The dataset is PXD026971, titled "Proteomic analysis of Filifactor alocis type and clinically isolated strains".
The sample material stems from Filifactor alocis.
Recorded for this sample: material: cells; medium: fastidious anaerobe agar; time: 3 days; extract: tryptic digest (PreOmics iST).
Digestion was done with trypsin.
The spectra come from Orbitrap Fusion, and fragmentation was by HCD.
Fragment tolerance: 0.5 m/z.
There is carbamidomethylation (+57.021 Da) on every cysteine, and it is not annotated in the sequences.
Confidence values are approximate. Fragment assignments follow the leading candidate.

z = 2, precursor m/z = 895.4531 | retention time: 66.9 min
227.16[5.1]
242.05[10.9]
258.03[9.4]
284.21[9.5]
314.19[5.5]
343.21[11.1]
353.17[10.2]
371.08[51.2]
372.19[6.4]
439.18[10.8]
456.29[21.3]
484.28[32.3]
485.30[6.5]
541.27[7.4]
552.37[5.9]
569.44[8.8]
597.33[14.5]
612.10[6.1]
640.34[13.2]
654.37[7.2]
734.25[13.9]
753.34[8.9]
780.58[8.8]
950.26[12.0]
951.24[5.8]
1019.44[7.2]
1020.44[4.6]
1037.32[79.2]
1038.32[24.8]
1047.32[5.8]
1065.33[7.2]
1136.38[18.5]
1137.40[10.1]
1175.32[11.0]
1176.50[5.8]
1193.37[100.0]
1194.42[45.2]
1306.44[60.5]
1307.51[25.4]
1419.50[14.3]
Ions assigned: {"284.21": "y2 +HK", "734.25": "y6", "950.26": "y8 +TD", "1037.32": "y9 +S", "1136.38": "y10 +V", "1193.37": "y11 +G", "1306.44": "y12 +L", "242.05": "b3 +IGA", "484.28": "b5 +EI", "654.37": "b7 +LG", "753.34": "b8 +V", "1019.44": "y9-H2O", "1175.32": "y11-H2O", "343.21": "a4", "456.29": "a5", "353.17": "y3-H2O or b4-H2O", "371.08": "y3 or b4", "597.33": "b6 or y11^2", "1419.50": "y13 or b14", "485.30": "b5+i", "951.24": "y8+i", "1020.44": "y9-H2O+i", "1038.32": "y9+i", "1137.40": "y10+i", "1176.50": "y11-H2O+i", "1194.42": "y11+i", "1307.51": "y12+i"}
Putative peptide: IGAEILGVSTDSEFSHK
Posterior probability: 0.99
Modified residues: none | Molecular formula: C78H124N20O28 | Monoisotopic mass: 1788.8894 Da | Explained intensity: 86% | Cleavages seen: 8 of 16 | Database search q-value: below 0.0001 | Protein: Antioxidant, AhpC/TSA family (HMPREF0389_00768, D6GPZ4) | Species: Filifactor alocis | Observed mass: 1788.892 Da | Residues the ladder does not order: I1-A3, E4-I5, T10-D11, S12-S15, H16-K17